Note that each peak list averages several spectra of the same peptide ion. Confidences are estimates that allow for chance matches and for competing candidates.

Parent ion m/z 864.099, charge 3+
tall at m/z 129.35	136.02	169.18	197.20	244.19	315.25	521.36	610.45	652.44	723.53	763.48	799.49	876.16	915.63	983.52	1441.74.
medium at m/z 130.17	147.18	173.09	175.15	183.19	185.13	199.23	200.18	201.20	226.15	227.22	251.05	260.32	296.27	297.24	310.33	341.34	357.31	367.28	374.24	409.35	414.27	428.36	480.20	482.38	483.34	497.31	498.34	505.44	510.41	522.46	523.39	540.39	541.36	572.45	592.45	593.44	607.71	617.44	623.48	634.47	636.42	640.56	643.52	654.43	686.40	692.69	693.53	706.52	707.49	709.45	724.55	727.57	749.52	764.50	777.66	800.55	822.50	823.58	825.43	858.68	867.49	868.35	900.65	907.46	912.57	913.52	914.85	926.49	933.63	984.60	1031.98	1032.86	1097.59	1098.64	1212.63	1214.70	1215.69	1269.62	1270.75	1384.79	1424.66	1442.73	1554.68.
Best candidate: LINEAVSIPVIGDGDNGYGNSMNIK - 99%
PTMs: none; Elemental formula: C111H180N30O39S; Calculated monoisotopic mass: 2589.2745 Da; Explained intensity: 40%
Peaks accounted for: 147.18 (y1); 260.32 (y2); 374.24 (y3); 505.44 (y4); 592.45 (y5); 706.52 (y6); 763.48 (y7); 926.49 (y8); 983.52 (y9); 1097.59 (y10); 1212.63 (y11); 1269.62 (y12); 1384.79 (y13); 692.69 (y13++); 1441.74 (y14); 1554.68 (y15); 876.16 (y17++); 227.22 (b2); 341.34 (b3); 541.36 (b5); 640.56 (b6); 727.57 (b7); 914.85 (b18++); 357.31 (y3-NH3); 623.48 (b6-NH3); 709.45 (b7-H2O); 822.50 (b8-H2O); 652.44 (b13-H2O++); 199.23 (a2); 136.02 (imm Y); 764.50 (y7 isotope); 984.60 (y9 isotope); 1098.64 (y10 isotope); 1270.75 (y12 isotope); 1442.73 (y14 isotope)

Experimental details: The sample was taken from Zea mays. MS/MS fragmentation: HCD. MS2 resolution: low (0.5 m/z tolerance).